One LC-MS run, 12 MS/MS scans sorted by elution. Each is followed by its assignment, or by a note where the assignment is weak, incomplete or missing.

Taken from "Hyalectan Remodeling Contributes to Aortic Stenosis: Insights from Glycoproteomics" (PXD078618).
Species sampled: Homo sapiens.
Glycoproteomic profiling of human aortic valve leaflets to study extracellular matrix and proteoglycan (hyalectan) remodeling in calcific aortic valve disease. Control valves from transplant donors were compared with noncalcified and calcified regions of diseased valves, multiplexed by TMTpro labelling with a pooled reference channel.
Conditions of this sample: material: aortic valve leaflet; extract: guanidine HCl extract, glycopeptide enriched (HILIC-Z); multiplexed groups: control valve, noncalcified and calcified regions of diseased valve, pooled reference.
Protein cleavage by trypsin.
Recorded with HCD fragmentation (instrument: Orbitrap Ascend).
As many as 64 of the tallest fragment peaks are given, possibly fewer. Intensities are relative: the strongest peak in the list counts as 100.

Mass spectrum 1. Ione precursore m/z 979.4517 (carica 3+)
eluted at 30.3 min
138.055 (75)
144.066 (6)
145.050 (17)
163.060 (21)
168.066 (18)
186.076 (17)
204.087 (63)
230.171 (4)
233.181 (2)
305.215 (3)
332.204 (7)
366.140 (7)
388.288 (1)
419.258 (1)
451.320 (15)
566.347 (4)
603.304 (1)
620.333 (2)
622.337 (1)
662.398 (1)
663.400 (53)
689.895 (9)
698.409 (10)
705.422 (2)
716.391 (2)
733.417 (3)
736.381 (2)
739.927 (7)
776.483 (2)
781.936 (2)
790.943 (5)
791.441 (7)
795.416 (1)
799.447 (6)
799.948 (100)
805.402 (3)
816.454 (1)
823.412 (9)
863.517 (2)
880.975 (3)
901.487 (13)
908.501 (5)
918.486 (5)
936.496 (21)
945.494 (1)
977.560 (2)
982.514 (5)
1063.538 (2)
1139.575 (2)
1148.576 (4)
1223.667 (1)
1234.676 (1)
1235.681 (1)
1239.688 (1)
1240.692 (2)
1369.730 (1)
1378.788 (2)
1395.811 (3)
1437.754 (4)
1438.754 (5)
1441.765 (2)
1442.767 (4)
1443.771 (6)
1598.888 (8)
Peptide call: [+304.2071]-N[+1540.5285]NSIPDK[+304.2071]
Estimated confidence: probable, 90%
Explained peaks: 451.320 (y1), 566.347 (y2), 663.400 (y3), 332.204 (y3 2+), 776.483 (y4), 863.517 (y5), 977.560 (y6), 419.258 (b1), 620.333 (b3), 733.417 (b4), 945.494 (b6), 603.304 (b3-NH3), 716.391 (b4-NH3), 705.422 (a4), 138.055 (oxonium HexNAc fragment), 144.066 (oxonium HexNAc fragment), 168.066 (oxonium HexNAc-2H2O), 186.076 (oxonium HexNAc-H2O), 204.087 (oxonium HexNAc), 366.140 (oxonium HexHexNAc), 698.409 (Y0 2+), 799.948 (Y1 2+), 901.487 (Y2 2+), 982.514 (Y3 2+), 1063.538 (Y4 2+), 1395.811 (Y0), 1598.888 (Y1), 305.215 (intact tag)

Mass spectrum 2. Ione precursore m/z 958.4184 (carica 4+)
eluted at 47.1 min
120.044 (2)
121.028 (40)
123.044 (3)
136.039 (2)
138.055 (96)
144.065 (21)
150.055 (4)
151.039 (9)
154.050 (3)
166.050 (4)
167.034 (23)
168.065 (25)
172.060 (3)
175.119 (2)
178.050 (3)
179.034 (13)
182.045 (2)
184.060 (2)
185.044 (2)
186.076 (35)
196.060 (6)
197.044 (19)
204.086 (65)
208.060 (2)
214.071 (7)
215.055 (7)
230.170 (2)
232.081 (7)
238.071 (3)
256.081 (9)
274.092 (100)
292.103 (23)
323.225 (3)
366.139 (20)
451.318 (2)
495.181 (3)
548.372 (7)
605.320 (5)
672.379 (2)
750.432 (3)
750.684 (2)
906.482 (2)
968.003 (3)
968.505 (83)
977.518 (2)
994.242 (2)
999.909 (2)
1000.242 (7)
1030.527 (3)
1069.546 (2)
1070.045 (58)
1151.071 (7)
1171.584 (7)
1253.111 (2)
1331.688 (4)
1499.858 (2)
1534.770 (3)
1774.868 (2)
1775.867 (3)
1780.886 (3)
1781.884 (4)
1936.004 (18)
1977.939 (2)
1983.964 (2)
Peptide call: no reliable match

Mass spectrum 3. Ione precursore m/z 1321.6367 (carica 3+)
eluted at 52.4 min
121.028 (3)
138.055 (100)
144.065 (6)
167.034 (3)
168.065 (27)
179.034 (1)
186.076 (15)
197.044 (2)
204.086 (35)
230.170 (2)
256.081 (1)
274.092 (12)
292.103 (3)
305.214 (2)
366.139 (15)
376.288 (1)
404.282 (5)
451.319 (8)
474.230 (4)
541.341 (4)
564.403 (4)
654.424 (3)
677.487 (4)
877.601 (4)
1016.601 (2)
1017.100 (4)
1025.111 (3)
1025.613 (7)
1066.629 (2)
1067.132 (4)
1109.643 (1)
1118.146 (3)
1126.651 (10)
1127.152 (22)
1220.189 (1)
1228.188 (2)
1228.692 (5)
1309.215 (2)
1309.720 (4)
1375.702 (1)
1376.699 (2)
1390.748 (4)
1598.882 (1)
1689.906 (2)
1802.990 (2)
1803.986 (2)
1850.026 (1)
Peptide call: [+304.2071]-VHIN[+1913.6770]TTSDSILLK[+304.2071]
Estimated confidence: probable, 90%
Explained peaks: 451.319 (y1), 564.403 (y2), 677.487 (y3), 877.601 (y5), 404.282 (b1), 541.341 (b2), 654.424 (b3), 376.288 (a1), 138.055 (oxonium HexNAc fragment), 144.065 (oxonium HexNAc fragment), 168.065 (oxonium HexNAc-2H2O), 186.076 (oxonium HexNAc-H2O), 204.086 (oxonium HexNAc), 274.092 (oxonium NeuAc-H2O), 292.103 (oxonium NeuAc), 366.139 (oxonium HexHexNAc), 1025.111 (Y0 2+), 1126.651 (Y1 2+), 1228.188 (Y2 2+), 1309.215 (Y3 2+), 305.214 (intact tag), 1025.613 (Y0 2+ isotope), 1127.152 (Y1 2+ isotope), 1228.692 (Y2 2+ isotope), 1309.720 (Y3 2+ isotope)

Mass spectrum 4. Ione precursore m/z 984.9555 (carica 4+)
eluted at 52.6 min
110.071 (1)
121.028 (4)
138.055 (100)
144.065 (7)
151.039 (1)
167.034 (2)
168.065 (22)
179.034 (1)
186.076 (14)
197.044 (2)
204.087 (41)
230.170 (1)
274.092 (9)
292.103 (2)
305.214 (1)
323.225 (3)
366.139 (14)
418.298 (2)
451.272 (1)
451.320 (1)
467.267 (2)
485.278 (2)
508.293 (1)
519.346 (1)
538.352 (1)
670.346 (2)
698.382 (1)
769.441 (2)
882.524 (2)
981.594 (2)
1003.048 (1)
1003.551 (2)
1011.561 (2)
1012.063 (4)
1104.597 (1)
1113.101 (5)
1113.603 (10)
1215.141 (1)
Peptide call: [+304.2071]-ITYSIVQTN[+1913.6770]C[+57.0215]SK[+304.2071] as its M+1 isotope
Estimated confidence: probable, 90%
Explained peaks: 451.320 (y1), 538.352 (y2), 698.382 (y3), 418.298 (b1), 519.346 (b2), 769.441 (b4), 882.524 (b5), 981.594 (b6), 138.055 (oxonium HexNAc fragment), 144.065 (oxonium HexNAc fragment), 168.065 (oxonium HexNAc-2H2O), 186.076 (oxonium HexNAc-H2O), 204.087 (oxonium HexNAc), 274.092 (oxonium NeuAc-H2O), 292.103 (oxonium NeuAc), 366.139 (oxonium HexHexNAc), 1011.561 (Y0 2+), 1113.101 (Y1 2+), 305.214 (intact tag), 1012.063 (Y0 2+ isotope), 1113.603 (Y1 2+ isotope)

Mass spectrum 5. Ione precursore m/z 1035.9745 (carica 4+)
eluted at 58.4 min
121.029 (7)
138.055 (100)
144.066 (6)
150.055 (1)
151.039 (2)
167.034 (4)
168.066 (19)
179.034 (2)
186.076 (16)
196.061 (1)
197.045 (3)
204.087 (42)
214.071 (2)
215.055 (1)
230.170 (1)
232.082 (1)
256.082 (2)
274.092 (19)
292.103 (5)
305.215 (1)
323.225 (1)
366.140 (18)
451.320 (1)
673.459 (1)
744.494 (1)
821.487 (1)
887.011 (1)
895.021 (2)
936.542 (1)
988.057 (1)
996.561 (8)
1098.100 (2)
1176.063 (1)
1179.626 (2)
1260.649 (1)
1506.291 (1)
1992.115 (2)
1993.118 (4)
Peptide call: [+304.2071]-VGLVAYSNETK[+304.2071] carrying about 2352 Da of N-glycan of unsettled composition
Estimated confidence: probable, 90%
Explained peaks: 451.320 (y1), 673.459 (b4), 744.494 (b5), 138.055 (oxonium HexNAc fragment), 144.066 (oxonium HexNAc fragment), 168.066 (oxonium HexNAc-2H2O), 186.076 (oxonium HexNAc-H2O), 204.087 (oxonium HexNAc), 274.092 (oxonium NeuAc-H2O), 292.103 (oxonium NeuAc), 366.140 (oxonium HexHexNAc), 895.021 (Y0 2+), 996.561 (Y1 2+), 1098.100 (Y2 2+), 1992.115 (Y1), 305.215 (intact tag), 1993.118 (Y1 isotope)

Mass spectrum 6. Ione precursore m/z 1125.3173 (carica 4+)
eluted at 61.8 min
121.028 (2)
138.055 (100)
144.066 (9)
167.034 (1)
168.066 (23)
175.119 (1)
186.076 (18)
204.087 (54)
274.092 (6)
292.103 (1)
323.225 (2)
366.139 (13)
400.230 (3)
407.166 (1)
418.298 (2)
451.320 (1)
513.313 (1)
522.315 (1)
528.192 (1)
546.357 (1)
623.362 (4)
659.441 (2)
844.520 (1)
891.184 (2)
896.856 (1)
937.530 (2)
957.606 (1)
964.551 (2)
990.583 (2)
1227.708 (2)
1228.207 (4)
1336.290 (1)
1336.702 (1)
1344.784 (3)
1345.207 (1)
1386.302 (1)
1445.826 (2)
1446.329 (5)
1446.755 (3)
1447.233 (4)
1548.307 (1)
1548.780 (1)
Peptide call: unidentified

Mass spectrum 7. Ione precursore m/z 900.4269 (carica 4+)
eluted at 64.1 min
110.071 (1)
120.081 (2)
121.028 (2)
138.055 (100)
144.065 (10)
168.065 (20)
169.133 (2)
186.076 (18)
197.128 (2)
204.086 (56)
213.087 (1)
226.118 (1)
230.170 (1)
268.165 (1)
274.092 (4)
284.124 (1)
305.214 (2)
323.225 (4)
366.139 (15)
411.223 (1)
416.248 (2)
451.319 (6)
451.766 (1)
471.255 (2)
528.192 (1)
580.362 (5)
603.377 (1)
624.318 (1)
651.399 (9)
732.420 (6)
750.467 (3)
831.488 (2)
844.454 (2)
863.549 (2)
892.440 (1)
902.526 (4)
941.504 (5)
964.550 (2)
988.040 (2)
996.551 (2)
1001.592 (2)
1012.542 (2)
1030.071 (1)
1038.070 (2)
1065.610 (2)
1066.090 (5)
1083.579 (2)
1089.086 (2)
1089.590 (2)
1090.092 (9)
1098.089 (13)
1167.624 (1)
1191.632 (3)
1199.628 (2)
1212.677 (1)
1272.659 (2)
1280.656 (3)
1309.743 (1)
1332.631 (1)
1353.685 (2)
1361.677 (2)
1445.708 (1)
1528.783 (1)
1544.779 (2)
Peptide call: [+304.2071]-NM[+15.9949]TLFSDLVAEK[+304.2071] with an N-glycan of about 1607 Da, composition not settled
Estimated confidence: probable, 90%
Explained peaks: 451.319 (y1), 580.362 (y2), 651.399 (y3), 750.467 (y4), 863.549 (y5), 1065.610 (y7), 1212.677 (y8), 138.055 (oxonium HexNAc fragment), 144.065 (oxonium HexNAc fragment), 168.065 (oxonium HexNAc-2H2O), 186.076 (oxonium HexNAc-H2O), 204.086 (oxonium HexNAc), 366.139 (oxonium HexHexNAc), 528.192 (oxonium Hex2HexNAc), 996.551 (Y0 2+), 1098.089 (Y1 2+), 1199.628 (Y2 2+), 1272.659 (Y2+Fuc 2+), 1280.656 (Y3 2+), 1361.677 (Y4 2+), 120.081 (Imm-F), 305.214 (intact tag)

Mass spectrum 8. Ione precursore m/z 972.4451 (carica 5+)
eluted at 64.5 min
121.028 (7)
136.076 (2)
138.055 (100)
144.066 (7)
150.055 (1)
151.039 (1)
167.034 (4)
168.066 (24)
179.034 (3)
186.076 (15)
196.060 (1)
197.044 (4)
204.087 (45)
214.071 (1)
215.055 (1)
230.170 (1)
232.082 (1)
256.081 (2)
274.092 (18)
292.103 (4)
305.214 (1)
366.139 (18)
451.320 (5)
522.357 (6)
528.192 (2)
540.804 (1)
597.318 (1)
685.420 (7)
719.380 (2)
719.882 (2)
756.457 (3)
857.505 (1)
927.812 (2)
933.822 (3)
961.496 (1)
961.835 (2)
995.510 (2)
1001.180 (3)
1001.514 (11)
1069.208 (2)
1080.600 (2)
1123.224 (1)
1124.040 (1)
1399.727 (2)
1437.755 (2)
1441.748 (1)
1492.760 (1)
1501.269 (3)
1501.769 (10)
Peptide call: [+304.2071]-YELRVDLEDFENNTAYAK[+304.2071] carrying about 2060 Da of N-glycan of unsettled composition
Estimated confidence: probable, 90%
Explained peaks: 451.320 (y1), 522.357 (y2), 685.420 (y3), 756.457 (y4), 857.505 (y5), 597.318 (b2), 1080.600 (b6), 540.804 (b6 2+), 1437.755 (b9), 719.380 (b9 2+), 138.055 (oxonium HexNAc fragment), 144.066 (oxonium HexNAc fragment), 168.066 (oxonium HexNAc-2H2O), 186.076 (oxonium HexNAc-H2O), 204.087 (oxonium HexNAc), 274.092 (oxonium NeuAc-H2O), 292.103 (oxonium NeuAc), 366.139 (oxonium HexHexNAc), 528.192 (oxonium Hex2HexNAc), 1001.180 (Y1 3+), 1399.727 (Y0 2+), 1501.269 (Y1 2+), 136.076 (Imm-Y), 305.214 (intact tag), 719.882 (b9 2+ isotope), 1001.514 (Y1 3+ isotope), 1501.769 (Y1 2+ isotope)

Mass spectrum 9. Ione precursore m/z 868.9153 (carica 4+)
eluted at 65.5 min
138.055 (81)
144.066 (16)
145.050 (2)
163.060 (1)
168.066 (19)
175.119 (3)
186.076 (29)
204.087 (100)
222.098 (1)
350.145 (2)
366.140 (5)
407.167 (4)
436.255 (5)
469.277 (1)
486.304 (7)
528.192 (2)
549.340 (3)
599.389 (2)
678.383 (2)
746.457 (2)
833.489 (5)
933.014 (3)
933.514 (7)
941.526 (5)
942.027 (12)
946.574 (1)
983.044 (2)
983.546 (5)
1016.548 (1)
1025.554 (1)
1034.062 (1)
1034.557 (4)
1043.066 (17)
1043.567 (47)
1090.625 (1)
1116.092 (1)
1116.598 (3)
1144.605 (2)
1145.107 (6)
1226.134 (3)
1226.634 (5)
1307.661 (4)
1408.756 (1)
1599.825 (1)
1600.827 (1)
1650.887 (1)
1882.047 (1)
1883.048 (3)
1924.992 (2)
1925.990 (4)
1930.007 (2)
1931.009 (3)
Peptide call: [+304.2071]-MIENGSLSFLPTLR, glycosylated (about 1591 Da of glycan, composition uncertain)
Estimated confidence: probable, 90%
Explained peaks: 175.119 (y1), 486.304 (y4), 599.389 (y5), 746.457 (y6), 833.489 (y7), 946.574 (y8), 1090.625 (y10), 436.255 (b1), 549.340 (b2), 678.383 (b3), 469.277 (y4-NH3), 138.055 (oxonium HexNAc fragment), 144.066 (oxonium HexNAc fragment), 168.066 (oxonium HexNAc-2H2O), 186.076 (oxonium HexNAc-H2O), 204.087 (oxonium HexNAc), 366.140 (oxonium HexHexNAc), 528.192 (oxonium Hex2HexNAc), 941.526 (Y0 2+), 1043.066 (Y1 2+), 1116.092 (Y1+Fuc 2+), 1144.605 (Y2 2+), 1882.047 (Y0), 1116.598 (Y1+Fuc 2+ isotope), 1883.048 (Y0 isotope)

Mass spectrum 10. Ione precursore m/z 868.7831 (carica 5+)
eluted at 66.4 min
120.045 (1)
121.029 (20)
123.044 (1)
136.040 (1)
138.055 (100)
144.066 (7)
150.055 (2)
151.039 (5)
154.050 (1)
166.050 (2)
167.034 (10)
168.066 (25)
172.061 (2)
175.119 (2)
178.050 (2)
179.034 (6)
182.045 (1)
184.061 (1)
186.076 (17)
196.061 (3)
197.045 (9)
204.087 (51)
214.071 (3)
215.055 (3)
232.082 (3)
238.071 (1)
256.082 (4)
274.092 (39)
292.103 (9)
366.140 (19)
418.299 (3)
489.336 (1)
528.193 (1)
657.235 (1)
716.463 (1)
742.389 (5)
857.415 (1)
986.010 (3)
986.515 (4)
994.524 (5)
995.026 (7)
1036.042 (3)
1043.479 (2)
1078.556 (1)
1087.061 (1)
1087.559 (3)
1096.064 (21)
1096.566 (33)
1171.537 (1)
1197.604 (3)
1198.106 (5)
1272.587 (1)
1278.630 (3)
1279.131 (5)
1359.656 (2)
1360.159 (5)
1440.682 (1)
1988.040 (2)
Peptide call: [+304.2071]-LANLTQGEDQYYLR carrying about 2352 Da of N-glycan of unsettled composition
Estimated confidence: probable, 90%
Explained peaks: 175.119 (y1), 742.389 (y5), 857.415 (y6), 1043.479 (y8), 1171.537 (y9), 1272.587 (y10), 418.299 (b1), 489.336 (b2), 716.463 (b4), 138.055 (oxonium HexNAc fragment), 144.066 (oxonium HexNAc fragment), 168.066 (oxonium HexNAc-2H2O), 186.076 (oxonium HexNAc-H2O), 204.087 (oxonium HexNAc), 274.092 (oxonium NeuAc-H2O), 292.103 (oxonium NeuAc), 366.140 (oxonium HexHexNAc), 528.193 (oxonium Hex2HexNAc), 657.235 (oxonium HexHexNAcNeuAc), 994.524 (Y0 2+), 1096.064 (Y1 2+), 1197.604 (Y2 2+), 1278.630 (Y3 2+), 1359.656 (Y4 2+), 1440.682 (Y5 2+), 1988.040 (Y0), 995.026 (Y0 2+ isotope), 1096.566 (Y1 2+ isotope), 1198.106 (Y2 2+ isotope), 1279.131 (Y3 2+ isotope), 1360.159 (Y4 2+ isotope)

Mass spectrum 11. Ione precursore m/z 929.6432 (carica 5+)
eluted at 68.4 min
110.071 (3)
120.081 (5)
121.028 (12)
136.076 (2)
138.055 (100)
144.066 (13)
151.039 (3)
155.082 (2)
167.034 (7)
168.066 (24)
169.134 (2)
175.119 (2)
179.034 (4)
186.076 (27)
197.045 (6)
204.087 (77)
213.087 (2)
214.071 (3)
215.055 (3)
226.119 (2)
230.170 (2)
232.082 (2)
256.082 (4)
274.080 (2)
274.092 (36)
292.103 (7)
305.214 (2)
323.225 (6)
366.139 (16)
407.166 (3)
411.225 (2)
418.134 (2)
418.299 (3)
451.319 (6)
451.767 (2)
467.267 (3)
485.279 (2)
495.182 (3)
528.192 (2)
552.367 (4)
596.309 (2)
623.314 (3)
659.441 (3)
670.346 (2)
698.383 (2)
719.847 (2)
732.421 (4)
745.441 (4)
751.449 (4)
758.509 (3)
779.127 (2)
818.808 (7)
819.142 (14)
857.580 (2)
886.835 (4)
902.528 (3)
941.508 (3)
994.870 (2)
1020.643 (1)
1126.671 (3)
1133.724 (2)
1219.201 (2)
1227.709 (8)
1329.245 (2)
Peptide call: none found

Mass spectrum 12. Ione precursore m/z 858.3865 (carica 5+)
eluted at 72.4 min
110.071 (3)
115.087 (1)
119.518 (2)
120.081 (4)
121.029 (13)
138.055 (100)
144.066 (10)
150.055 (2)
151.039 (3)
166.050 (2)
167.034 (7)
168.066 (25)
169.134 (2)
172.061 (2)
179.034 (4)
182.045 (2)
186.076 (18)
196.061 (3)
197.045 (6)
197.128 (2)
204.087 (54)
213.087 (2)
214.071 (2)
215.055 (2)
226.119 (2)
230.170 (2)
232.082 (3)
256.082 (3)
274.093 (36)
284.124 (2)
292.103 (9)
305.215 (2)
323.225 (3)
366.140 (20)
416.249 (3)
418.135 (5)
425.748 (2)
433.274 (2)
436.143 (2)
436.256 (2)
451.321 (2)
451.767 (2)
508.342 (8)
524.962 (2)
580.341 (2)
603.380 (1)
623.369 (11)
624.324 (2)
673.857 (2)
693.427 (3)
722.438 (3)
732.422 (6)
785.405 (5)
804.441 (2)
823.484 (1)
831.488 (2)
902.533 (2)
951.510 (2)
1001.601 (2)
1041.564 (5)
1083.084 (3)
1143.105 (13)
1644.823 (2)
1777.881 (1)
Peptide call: no peptide assigned